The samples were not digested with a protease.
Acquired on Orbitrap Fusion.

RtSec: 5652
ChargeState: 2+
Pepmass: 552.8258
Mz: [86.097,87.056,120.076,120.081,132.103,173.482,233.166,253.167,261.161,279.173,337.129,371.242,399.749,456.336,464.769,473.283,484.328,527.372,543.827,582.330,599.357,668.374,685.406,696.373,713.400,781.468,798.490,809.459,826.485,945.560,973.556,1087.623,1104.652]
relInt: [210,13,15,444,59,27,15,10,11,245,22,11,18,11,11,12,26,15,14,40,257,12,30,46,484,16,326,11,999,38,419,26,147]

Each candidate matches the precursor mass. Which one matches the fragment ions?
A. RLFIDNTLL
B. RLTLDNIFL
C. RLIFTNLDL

B. b and y ion matches: 2 for A, 8 for B and 2 for C.

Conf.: 99%
Matched peaks:
- 86.097: L/I immonium
- 87.056: N immonium
- 120.081: F immonium
- 132.103: y1
- 253.167: b2-NH3
- 261.161: y2-H2O
- 279.173: y2
- 371.242: b3
- 456.336: a4
- 484.328: b4
- 543.827: prec-H2O^2
- 582.330: b5-NH3
- 599.357: b5
- 685.406: a6
- 696.373: b6-NH3
- 713.400: b6
- 798.490: a7
- 809.459: b7-NH3
- 826.485: b7
- 945.560: a8
- 973.556: b8
- 1104.652: prec